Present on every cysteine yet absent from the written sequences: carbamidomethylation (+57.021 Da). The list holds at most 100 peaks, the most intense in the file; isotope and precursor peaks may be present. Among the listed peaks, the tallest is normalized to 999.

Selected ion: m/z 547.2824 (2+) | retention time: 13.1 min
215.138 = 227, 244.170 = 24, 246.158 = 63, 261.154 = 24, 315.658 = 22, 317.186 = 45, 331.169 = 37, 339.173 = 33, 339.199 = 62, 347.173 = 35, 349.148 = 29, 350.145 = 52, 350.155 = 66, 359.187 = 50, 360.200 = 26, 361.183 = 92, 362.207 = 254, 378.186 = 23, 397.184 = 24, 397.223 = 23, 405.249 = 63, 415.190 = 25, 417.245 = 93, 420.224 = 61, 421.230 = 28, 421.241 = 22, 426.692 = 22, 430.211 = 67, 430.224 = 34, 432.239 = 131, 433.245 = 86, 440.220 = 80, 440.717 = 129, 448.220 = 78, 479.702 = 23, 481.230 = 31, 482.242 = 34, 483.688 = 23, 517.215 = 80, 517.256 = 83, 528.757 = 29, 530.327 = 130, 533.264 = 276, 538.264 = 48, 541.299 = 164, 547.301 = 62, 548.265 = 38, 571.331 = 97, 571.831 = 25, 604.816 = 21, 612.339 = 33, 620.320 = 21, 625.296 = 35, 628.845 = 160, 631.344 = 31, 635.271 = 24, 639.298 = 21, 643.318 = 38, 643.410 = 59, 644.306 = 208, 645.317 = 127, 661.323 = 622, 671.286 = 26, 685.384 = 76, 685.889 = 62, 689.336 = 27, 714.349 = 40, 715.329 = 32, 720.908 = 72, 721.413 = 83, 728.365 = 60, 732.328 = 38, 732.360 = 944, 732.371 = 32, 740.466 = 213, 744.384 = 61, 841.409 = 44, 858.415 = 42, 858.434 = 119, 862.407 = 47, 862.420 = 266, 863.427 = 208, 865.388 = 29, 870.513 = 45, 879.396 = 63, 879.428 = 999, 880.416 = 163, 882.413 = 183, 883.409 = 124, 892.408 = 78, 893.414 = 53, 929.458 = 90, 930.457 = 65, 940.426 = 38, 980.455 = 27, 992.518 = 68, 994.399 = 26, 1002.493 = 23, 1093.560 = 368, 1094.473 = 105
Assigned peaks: 246.158: y2 +AR; 361.183: y3 +D; 533.264: y5 +TA; 661.323: y6 +Q; 331.169: y6++; 732.360: y7 +A; 879.428: y8 +F; 440.220: y8++; 992.518: y9 +L; 215.138: b2 +TL; 362.207: b3 +F; 415.190: y4-NH3; 643.318: y6-H2O; 644.306: y6-NH3; 714.349: y7-H2O; 715.329: y7-NH3; 862.407: y8-NH3; 1093.560: parent; 347.173: int(FAQ); 448.220: int(FAQT)
Ranked matches:
- TLFAQTADAR, near certain
Modified residues: none
Monoisotopic mass: 1092.5564 Da
Bond coverage: 7 of 9
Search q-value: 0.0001
Species: Akkermansia muciniphila
Order taken from the database: T6-A7, A9-R10
Probable second peptide in the scan: QAAIDSGKEPIIGVNK, 3+, precursor 547.30. Ions: 261.154: y2; 417.245: y4; 530.327: y5; 643.410: y6; 740.466: y7

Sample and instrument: Origin (species): Akkermansia muciniphila ATCC BAA-835. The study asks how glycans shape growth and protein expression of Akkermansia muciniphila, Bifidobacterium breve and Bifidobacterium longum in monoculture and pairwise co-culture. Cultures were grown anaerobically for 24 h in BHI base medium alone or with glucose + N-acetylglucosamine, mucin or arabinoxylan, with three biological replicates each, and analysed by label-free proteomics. The sample: strain: ATCC BAA-835; treatment: monoculture; medium: BHI base medium; material: cell pellet; time: 24 h. The proteins underwent trypsin digestion. Spectrometer: timsTOF Pro.